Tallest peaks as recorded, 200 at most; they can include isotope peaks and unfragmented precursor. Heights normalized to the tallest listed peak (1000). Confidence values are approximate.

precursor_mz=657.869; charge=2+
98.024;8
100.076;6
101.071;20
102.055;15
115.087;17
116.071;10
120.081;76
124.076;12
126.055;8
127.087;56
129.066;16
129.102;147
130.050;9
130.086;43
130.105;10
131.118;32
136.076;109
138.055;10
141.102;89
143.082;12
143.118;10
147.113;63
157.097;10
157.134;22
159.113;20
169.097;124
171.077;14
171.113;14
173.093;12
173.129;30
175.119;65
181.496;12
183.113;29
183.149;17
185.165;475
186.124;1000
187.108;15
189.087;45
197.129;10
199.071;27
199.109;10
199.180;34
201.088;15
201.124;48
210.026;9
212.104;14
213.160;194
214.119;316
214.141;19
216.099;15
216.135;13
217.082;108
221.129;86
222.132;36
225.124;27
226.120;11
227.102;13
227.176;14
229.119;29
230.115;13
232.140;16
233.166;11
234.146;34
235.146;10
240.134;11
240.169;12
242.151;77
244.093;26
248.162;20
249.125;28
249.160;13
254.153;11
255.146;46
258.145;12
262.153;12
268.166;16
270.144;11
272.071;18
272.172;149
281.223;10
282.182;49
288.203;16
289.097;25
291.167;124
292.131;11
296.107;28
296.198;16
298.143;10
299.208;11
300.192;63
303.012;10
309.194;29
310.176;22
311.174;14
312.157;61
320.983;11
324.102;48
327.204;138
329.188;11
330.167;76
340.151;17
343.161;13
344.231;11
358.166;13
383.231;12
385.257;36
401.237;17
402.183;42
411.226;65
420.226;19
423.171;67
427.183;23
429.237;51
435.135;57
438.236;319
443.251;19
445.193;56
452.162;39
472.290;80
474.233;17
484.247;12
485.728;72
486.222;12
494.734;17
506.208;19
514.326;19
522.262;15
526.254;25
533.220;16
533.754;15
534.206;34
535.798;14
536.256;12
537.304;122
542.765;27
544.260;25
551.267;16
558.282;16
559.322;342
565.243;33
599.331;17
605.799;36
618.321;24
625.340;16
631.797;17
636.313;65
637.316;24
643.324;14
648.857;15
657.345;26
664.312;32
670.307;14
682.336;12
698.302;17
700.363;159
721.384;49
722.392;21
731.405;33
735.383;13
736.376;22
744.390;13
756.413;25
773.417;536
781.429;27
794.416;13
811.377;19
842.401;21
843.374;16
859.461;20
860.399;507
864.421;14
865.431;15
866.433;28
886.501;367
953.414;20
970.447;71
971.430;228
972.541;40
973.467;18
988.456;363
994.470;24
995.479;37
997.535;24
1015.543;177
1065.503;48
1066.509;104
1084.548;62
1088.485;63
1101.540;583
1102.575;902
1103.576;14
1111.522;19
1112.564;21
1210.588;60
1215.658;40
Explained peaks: 1102.575 -> y10; 773.417 -> y7; 185.165 -> a2; 886.501 -> y8; 559.322 -> y5; 213.160 -> b2; 1015.543 -> y9; 272.172 -> y2; 472.290 -> y4; 330.167 -> int(LSE); 175.119 -> y1; 411.226 -> b4-H2O; 300.192 -> b3; 312.157 -> int(LSE-H2O); 445.193 -> int(SELD); 429.237 -> b4; 282.182 -> b3-H2O; 255.146 -> y2-NH3; 1215.658 -> y11; 385.257 -> y3; 756.413 -> b7; 997.535 -> y9-H2O; 443.251 -> int(LSEL); 599.331 -> y11-H2O++; 401.237 -> a4; 648.857 -> prec-H2O++; 102.055 -> E immonium; 1103.576 -> y10 M+1
Best match: VLSELDVSSIPR
ID confidence: almost certain
Mods: none; Molecular formula: C57H99N15O20; Bonds covered: 10 of 11; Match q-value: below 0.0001; Measured neutral mass: 1313.723 Da
Apparently also in the isolation window: NVLQC[Carbamidomethyl]YVFGSK, charge 2, m/z 657.83; its peaks: 147.113 -> y1; 214.119 -> b2; 234.146 -> y2; 291.167 -> y3; 327.204 -> b3; 438.236 -> y4; 537.304 -> y5; 700.363 -> y6; 860.399 -> y7; 988.456 -> y8; 1101.540 -> y9

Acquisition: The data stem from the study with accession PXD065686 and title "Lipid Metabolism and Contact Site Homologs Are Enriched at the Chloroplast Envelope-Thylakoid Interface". Sampled organism(s): Lathyrus oleraceus. Recorded for this sample: material: chloroplast membrane fraction; extract: sucrose gradient membrane fraction, in-gel tryptic digest. The protease used was trypsin. Measured on Orbitrap Eclipse.